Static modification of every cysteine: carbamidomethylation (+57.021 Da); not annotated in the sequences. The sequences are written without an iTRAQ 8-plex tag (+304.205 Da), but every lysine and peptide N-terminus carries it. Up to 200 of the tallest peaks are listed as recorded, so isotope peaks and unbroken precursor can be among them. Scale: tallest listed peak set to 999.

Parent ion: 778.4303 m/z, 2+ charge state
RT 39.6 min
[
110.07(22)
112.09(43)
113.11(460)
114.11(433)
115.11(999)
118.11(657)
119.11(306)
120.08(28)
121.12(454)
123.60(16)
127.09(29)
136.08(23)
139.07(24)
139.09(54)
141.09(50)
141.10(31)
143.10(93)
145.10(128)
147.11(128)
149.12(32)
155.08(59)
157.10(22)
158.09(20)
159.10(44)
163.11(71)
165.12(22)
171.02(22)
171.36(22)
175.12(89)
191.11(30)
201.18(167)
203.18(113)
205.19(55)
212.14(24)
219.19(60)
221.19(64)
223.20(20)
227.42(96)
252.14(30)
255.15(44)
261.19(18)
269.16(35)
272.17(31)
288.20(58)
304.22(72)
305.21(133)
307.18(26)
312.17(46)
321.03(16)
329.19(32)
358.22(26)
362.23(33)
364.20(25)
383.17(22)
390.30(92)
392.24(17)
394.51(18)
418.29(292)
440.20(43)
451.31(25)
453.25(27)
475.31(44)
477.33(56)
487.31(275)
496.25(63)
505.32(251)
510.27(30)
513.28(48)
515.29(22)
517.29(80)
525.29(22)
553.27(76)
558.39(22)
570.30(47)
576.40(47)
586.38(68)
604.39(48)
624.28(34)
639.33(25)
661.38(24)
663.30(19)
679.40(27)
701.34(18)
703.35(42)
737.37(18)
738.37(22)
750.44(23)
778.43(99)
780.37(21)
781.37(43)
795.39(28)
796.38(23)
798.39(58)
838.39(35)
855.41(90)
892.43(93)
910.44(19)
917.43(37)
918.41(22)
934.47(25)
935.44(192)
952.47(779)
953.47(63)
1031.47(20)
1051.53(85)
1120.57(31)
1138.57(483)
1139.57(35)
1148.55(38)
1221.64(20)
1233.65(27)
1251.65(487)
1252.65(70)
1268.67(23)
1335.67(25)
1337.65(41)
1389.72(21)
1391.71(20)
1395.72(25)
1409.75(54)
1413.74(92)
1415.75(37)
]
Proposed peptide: ISVPGPMGPSGPR
Est. probability: 99%
Chemical formula: C61[13C]7H114N19[15N]O19S
Theoretical neutral mass: 1554.8495 Da
Precursor error: -2.2 ppm
Matched intensity: 66%
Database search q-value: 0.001
Neutral mass: 1554.846 Da
Explained peaks: 175.12 y1+ +R; 272.17 y2+ +P; 329.19 y3+ +G; 513.28 y5+ +PS; 570.30 y6+ +G; 701.34 y7+ +M; 798.39 y8+ +P; 855.41 y9+ +G; 952.47 y10+ +P; 1051.53 y11+ +V; 1138.57 y12+ +S; 418.29 b1+ +I; 505.32 b2+ +S; 604.39 b3+ +V; 158.09 y1-NH3+; 255.15 y2-NH3+; 312.17 y3-NH3+; 496.25 y5-NH3+; 553.27 y6-NH3+; 781.37 y8-NH3+; 838.39 y9-NH3+; 934.47 y10-H2O+; 935.44 y10-NH3+; 1120.57 y12-H2O+; 487.31 b2-H2O+; 586.38 b3-H2O+; 390.30 a1+; 477.33 a2+; 576.40 a3+; 778.43 parent++; 127.09 internal PG-CO; 155.08 internal PG; 252.14 internal PGP; 383.17 internal PGPM; 440.20 internal PGPMG; 112.09 imm. R-NH3; 113.11 tag reporter; 114.11 tag reporter; 115.11 tag reporter; 118.11 tag reporter; 119.11 tag reporter; 121.12 tag reporter; 953.47 y10+ M+1; 1139.57 y12+ M+1

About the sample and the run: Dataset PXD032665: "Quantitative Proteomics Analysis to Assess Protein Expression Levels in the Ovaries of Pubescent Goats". Organism of origin: Capra hircus. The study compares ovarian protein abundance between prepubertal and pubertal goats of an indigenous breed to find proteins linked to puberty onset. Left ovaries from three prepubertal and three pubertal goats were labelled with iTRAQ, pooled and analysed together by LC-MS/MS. The sample: strain: Anhui white goat; material: ovary; itraq mix: prepubertal and pubertal ovaries. The digestion used trypsin. Acquired on Q Exactive HF.